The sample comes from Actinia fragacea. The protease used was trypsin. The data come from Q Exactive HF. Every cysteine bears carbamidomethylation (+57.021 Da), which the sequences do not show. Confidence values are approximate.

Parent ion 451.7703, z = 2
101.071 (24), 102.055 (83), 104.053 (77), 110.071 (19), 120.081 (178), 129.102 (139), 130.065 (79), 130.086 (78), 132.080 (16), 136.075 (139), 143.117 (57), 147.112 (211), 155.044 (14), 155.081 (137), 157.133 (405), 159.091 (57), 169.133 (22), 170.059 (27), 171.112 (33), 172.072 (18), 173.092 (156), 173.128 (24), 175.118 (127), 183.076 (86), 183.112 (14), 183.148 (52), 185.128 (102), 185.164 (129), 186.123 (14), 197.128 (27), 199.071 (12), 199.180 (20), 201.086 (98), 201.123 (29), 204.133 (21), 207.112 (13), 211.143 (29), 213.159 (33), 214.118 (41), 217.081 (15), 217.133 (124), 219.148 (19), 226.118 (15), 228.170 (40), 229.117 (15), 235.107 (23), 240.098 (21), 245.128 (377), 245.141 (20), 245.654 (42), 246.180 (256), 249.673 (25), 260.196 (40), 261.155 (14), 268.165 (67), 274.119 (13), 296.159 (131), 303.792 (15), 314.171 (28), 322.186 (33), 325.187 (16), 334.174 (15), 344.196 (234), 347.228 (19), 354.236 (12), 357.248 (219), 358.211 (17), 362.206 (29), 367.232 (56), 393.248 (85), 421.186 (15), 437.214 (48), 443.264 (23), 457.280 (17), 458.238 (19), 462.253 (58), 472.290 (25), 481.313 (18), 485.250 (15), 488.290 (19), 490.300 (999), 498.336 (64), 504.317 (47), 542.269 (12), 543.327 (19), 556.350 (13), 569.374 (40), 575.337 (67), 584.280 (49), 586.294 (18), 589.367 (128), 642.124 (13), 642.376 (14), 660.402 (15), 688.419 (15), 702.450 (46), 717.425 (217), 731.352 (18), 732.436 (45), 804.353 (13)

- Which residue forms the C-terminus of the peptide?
  Lysine (K).

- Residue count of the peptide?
  Residues: 8.

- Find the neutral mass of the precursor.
  From (m/z − 1.00728) × 2 we get 901.526 Da.

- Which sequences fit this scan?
  1) EALVPFVK (confidence 99%)

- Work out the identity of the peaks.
  m/z 490.300: y4
m/z 246.180: y2
m/z 344.196: VPF internal
m/z 147.112: y1
m/z 120.081: immonium F
m/z 173.092: a2
m/z 129.102: y1-18
m/z 296.159: b3-18
m/z 589.367: y5
m/z 201.086: b2
m/z 183.076: b2-18
m/z 393.248: y3
m/z 102.055: a1
m/z 130.086: y1-17
m/z 702.450: y6
m/z 245.654: y4(2+)
m/z 228.170: y2-18
m/z 314.171: b3
m/z 472.290: y4-18
m/z 443.264: VPFV internal
m/z 457.280: LVPF internal